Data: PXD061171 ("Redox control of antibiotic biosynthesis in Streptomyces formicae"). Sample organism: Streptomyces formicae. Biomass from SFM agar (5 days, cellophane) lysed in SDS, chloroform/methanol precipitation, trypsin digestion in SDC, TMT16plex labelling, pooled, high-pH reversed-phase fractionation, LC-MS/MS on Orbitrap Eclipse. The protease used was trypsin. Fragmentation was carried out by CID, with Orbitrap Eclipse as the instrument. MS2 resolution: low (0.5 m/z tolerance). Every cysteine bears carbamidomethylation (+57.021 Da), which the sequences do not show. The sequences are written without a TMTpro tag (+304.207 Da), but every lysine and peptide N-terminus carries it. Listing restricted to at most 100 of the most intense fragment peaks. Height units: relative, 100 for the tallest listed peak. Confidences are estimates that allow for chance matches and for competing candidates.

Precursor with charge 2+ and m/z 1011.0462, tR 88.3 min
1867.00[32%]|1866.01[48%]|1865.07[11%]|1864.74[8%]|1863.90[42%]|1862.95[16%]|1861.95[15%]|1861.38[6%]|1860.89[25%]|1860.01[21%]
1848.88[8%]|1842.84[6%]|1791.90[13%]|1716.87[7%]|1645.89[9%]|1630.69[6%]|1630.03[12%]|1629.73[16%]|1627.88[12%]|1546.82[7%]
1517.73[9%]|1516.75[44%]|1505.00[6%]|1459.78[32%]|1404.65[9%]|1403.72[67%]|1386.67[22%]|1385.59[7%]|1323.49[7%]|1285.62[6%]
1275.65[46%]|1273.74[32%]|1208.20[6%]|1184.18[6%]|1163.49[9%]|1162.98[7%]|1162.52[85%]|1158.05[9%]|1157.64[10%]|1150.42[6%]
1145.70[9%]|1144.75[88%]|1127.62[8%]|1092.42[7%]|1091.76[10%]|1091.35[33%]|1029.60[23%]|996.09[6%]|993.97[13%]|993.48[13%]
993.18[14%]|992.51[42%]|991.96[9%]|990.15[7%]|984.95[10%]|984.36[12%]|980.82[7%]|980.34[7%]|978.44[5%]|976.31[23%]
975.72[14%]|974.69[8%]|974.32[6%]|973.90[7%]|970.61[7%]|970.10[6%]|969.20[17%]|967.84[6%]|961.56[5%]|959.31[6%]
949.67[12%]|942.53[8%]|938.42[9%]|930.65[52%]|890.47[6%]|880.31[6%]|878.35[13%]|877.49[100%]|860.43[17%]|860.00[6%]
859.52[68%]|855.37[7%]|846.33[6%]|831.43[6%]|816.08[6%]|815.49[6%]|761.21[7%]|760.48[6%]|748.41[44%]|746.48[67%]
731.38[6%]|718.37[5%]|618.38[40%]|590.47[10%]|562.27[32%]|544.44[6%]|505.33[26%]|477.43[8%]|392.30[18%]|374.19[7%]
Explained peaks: y5+ at 562.27, y7+ +GE at 748.41, y8+ +E at 877.49, y9+ +D at 992.51, y10+ +V at 1091.35, y11+ +A at 1162.52, y12+ +I at 1275.65, y13+ +Q at 1403.72, y14+ +I at 1516.75, y15+ +L at 1629.73, y15++ at 815.49, b1+ +S at 392.30, b2+ +L at 505.33, b3+ +I at 618.38, b4+ +Q at 746.48, b5+ +I at 859.52, b6+ +A at 930.65, b7+ +V at 1029.60, b8+ +D at 1144.75, b9+ +E at 1273.74, b11+ +GE at 1459.78, b12+ +S at 1546.82, b13+ +V at 1645.89, y5-H2O+ at 544.44, y7-NH3+ at 731.38, y9-H2O+ at 974.32, y13-H2O+ at 1385.59, y13-NH3+ at 1386.67, b8-NH3+ at 1127.62, b13-H2O+ at 1627.88, a2+ at 477.43, a3+ at 590.47, y8+ M+1 at 878.35, b8+ M+1 at 1145.70, y13+ M+1 at 1404.65, y14+ M+1 at 1517.73
Proposed peptide: SLIQIAVDEGESVNSR
Chance of being right: 99%
Modifications: only the fixed ones
Mass error: +0.8 ppm
Matched intensity: 62%
Protein: N-formylglutamate deformylase (KY5_4140, A0A291QC61)
Observed mass: 2020.078 Da
Stretches of unproven order: G10-E11, N14-R16